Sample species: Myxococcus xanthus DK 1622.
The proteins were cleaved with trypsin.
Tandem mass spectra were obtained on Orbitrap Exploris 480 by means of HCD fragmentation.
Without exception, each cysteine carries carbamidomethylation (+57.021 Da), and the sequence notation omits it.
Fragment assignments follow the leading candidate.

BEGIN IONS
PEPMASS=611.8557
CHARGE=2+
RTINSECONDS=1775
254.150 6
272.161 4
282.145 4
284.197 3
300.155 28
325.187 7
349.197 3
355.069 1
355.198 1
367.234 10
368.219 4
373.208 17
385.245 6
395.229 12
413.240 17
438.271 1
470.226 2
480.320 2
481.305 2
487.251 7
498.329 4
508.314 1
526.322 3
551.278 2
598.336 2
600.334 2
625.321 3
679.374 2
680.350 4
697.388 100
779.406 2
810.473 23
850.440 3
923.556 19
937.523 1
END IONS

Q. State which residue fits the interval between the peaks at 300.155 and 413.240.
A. The gap is 113.085, which matches leucine or isoleucine (L/I), residue mass 113.084.

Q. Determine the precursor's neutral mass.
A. 1221.697 Da [(m/z − 1.00728) × 2].

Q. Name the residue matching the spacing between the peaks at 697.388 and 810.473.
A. Delta = 113.085; match: leucine or isoleucine (L/I) (residue mass 113.084).

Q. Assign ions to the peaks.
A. 373.208 y3 +PEK, 487.251 y4 +N, 600.334 y5 +L, 697.388 y6 +P, 349.197 y6(2+), 810.473 y7 +I, 923.556 y8 +L, 300.155 b3 +EGI, 413.240 b4 +L, 526.322 b5 +I, 355.198 y3-18, 470.226 y4-17, 679.374 y6-18, 282.145 b3-18, 395.229 b4-18, 508.314 b5-18, 272.161 a3, 385.245 a4, 498.329 a5, 284.197 internal-GIL, 325.187 internal-PLN, 438.271 internal-IPLN, 551.278 internal-PLNPE

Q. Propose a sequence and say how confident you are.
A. EGILIPLNPEK (prob. 99%)

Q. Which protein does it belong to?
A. Phosphoenolpyruvate carboxykinase [GTP] (pckG, Q1DCV2), residues 56 to 66.

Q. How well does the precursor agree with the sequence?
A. Referenced to the computed m/z of 611.8557, the error is 0.0 ppm.

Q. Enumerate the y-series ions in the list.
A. y3, y4, y5, y6, y7 and y8.